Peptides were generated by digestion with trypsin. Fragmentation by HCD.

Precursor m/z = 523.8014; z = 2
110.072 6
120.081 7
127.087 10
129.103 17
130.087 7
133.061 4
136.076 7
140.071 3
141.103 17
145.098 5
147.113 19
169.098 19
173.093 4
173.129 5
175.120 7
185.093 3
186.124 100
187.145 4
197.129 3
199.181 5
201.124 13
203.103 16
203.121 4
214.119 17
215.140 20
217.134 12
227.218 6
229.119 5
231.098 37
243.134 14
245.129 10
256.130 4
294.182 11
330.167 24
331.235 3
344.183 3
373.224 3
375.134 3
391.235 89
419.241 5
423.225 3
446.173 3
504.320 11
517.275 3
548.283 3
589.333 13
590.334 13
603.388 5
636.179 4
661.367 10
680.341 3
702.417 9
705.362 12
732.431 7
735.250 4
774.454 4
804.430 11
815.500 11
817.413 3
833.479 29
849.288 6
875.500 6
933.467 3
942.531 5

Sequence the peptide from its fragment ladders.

In neutral form, the 2+ precursor at m/z 523.8014 has a mass of 1045.588 Da.

For the y series, read from the C-terminus and start from water plus a proton (19.018):
y1 147.113: +128.095 = K
y2 294.182: +147.069 = F
y3 391.235: +97.053 = P
y4 504.320: +113.085 = L/I
y5 603.388: +99.068 = V
y6 732.431: +129.043 = E
y7 833.479: +101.048 = T
Last y ion to whole peptide (MH+): 213.12 = a gap that may be G + R, or N + V (this step gives no order)

These singly charged ions give only part of the sequence: {213.12}TEVLPFK. L = Leu or Ile.

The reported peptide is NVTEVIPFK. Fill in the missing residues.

213.12 Da is NV, whose residues add up to 213.111.
Whole peptide: calculated 1045.581 Da, measured 1045.588.

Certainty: 0.99
Fragment assignments: 186.12 is a(2), 391.24 is y(3), 231.10 is internal-TE, 833.48 is y(7), 330.17 is internal-VTE, 147.11 is y(1), 129.10 is y(1)-18, 214.12 is b(2), 203.10 is internal-TE-28, 201.12 is internal-VT, 217.13 is internal-PF-28, 504.32 is y(4), 294.18 is y(2), 245.13 is internal-PF, 120.08 is imm(F), 732.43 is y(6), 130.09 is y(1)-17, 603.39 is y(5), 173.13 is internal-VT-28, 229.12 is internal-EV, 373.22 is y(3)-18